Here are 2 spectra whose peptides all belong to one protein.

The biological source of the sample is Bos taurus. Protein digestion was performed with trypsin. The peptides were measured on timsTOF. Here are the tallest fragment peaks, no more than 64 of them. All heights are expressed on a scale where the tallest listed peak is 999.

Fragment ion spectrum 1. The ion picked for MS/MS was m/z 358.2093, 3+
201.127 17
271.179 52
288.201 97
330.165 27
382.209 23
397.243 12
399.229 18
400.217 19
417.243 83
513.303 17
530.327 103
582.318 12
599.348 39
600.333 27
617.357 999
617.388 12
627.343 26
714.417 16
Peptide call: AREVSLEIR
Probability: 0.99
Interpreted peaks: 617.357 [y5], 530.327 [y4], 288.201 [y2], 417.243 [y3], 271.179 [y2-NH3], 599.348 [y5-H2O], 330.165 [internal-SLE], 600.333 [y5-NH3], 400.217 [y3-NH3], 399.229 [y3-H2O], 513.303 [y4-NH3]

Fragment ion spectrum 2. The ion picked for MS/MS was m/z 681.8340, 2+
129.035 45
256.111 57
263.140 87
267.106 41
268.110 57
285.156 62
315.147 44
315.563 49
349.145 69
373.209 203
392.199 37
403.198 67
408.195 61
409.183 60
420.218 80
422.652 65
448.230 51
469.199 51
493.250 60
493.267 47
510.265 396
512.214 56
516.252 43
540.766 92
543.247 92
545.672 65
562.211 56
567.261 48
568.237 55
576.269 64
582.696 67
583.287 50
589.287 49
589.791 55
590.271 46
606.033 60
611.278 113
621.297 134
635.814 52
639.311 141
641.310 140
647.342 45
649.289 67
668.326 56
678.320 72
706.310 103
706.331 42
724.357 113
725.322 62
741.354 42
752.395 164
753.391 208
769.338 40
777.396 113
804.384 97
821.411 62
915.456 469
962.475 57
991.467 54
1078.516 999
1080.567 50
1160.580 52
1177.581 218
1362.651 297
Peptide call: GQVYYLEHPEK
Probability: 0.99
Interpreted peaks: 1078.516 [y8], 915.456 [y7], 510.265 [y4], 1177.581 [y9], 373.209 [y3], 752.395 [y6], 639.311 [y5], 621.297 [y5-H2O], 611.278 [b5], 724.357 [b6], 263.140 [internal-VY], 285.156 [b3], 493.250 [y4-NH3], 589.791 [y9++ 13C], 1160.580 [y9-NH3], 583.287 [a5], 589.287 [y9++], 267.106 [internal-EH]

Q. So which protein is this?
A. Hyaluronan and proteoglycan link protein 3 (HAPLN3, A5PK97).

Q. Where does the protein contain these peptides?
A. AREVSLEIR (126-134), GQVYYLEHPEK (266-276).

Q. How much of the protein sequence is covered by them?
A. Coverage 6% (20/360 residues).